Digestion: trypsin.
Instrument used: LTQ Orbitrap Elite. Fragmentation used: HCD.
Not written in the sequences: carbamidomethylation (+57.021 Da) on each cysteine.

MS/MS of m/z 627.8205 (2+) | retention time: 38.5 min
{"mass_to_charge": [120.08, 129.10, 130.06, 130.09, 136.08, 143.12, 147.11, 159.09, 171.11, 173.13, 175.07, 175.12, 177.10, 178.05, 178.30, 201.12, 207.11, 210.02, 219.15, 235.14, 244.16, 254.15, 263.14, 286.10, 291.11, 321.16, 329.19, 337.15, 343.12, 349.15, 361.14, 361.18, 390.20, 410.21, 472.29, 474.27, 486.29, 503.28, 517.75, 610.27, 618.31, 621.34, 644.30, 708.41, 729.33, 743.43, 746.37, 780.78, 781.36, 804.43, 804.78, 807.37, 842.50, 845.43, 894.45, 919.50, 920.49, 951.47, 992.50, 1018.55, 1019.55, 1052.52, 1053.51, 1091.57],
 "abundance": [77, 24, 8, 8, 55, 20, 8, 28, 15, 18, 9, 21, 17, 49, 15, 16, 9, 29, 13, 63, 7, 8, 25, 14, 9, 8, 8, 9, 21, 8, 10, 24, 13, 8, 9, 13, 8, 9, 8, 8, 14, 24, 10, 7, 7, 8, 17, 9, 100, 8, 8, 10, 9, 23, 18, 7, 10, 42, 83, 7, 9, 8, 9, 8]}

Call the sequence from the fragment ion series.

From precursor m/z 627.8205 and charge 2+, the neutral mass comes to 1253.626 Da.

The y series is read from the C-terminus and starts from water plus a proton (19.018):
y1 147.11: +128.09 = K
y? 390.20: +243.09 = maybe D + Q, or E + N, or G + W; order not shown
y? 503.28: +113.08 = L/I
y? 618.31: +115.03 = D
y? 746.37: +128.06 = Q
y? 845.43: +99.06 = V
y? 992.50: +147.07 = F
y? 1091.57: +99.07 = V
MH+ minus the last y ion: 163.06 = Y

b series | from N-terminus | start H+ (1.007):
b2 263.14: +262.13 = maybe V + Y; order not shown
b3 410.21: +147.07 = F

The steps fix YVFVQDL(243.09 Da)K, where a mass stands for residues that they leave open. Any L could be I.

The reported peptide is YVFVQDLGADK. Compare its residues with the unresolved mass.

243.09 Da is GAD, whose residues add up to 243.086.
Peptide mass: 1253.629 Da (calculated).

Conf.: 0.99
Peak identities: 992.50 [y9], 120.08 [immonium F], 235.14 [a2], 136.08 [immonium Y], 263.14 [b2], 129.10 [y1-H2O], 845.43 [y8], 746.37 [y7], 618.31 [y6], 474.27 [int. VFVQ], 390.20 [y4], 503.28 [y5], 1091.57 [y10], 147.11 [y1], 130.09 [y1-NH3], 410.21 [b3], 729.33 [y7-NH3]